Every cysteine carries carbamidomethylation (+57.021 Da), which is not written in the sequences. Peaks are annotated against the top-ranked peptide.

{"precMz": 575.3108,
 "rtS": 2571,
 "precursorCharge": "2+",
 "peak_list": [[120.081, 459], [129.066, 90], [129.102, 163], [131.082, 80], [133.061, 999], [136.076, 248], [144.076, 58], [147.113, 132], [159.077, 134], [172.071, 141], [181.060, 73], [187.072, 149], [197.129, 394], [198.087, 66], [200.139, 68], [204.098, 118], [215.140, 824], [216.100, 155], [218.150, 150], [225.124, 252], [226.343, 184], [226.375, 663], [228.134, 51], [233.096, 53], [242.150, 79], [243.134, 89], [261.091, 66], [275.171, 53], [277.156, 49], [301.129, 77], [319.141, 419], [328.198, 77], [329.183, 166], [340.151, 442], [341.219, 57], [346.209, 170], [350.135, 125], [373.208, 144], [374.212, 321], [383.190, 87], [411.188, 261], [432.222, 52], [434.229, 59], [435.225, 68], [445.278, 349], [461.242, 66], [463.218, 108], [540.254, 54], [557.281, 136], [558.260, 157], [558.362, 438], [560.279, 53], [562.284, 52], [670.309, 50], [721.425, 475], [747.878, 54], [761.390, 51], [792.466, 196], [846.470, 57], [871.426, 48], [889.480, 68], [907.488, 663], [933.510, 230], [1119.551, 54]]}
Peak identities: y1 +K = 147.11 | y2 +A = 218.15 | y3 +Q = 346.21 | y4 +V = 445.28 | y5 +I = 558.36 | y6 +Y = 721.43 | y7 +A = 792.47 | y8 +D = 907.49 | b2 +EI = 243.13 | y1-H2O = 129.10 | y2-H2O = 200.14 | y3-H2O = 328.20 | y3-NH3 = 329.18 | y8-H2O = 889.48 | b2-H2O = 225.12 | b3-H2O = 340.15 | b4-H2O = 411.19 | a2 = 215.14 | internal-DA-CO = 159.08 | internal-DA = 187.07 | internal-VQ = 228.13 | internal-YI = 277.16 | internal-IVQ = 341.22 | internal-DAY = 350.14 | internal-IDAY = 463.22 | imm Y = 136.08
Proposed peptide: EIDAYIVQAK, high
Modifications: none | Formula: C52H84N12O17 | Precursor mass error: -0.6 ppm | Explained intensity: 50% | Bonds covered: 8 of 9 | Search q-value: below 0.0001 | Organism: Homo sapiens | Measured neutral mass: 1148.607 Da

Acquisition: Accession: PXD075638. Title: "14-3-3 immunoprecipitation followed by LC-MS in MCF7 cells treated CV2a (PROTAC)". Source organism: Homo sapiens. Sample details: strain: MCF7; material: cells; extract: pan-14-3-3 immunoprecipitation. The sample was digested using trypsin. Precursors were fragmented using HCD; instrument: Orbitrap Exploris 480.